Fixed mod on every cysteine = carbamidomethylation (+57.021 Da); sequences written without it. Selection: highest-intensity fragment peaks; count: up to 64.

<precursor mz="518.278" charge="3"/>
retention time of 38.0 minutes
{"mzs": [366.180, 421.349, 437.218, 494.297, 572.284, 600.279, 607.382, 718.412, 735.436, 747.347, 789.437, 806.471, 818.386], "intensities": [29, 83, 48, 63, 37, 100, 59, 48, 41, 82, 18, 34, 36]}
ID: VHEAYFAQLFLSK [confident, 99%]
Modifications: none
Elemental formula: C75H109N17O19
From protein: Bifunctional nuclease 1 (BBD1, Q9FWS6)
Species: Arabidopsis thaliana
Measured neutral mass: 1551.812 Da
Order not fixed by the main ion series: V1-E3, F10-K13
Fragment matches:
- y4, 494.30
- y5, 607.38
- y6, 735.44
- y7, 806.47
- b3, 366.18
- b4, 437.22
- b5, 600.28
- b6, 747.35
- b7, 818.39
- y6-NH3, 718.41
- y7-NH3, 789.44
- a5, 572.28

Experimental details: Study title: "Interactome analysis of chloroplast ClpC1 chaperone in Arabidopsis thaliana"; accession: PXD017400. This sample is of Arabidopsis thaliana origin. The sample: material: rosette leaf, StrepTactin affinity eluate. Peptides were generated by digestion with trypsin. Analysis was carried out on Q Exactive.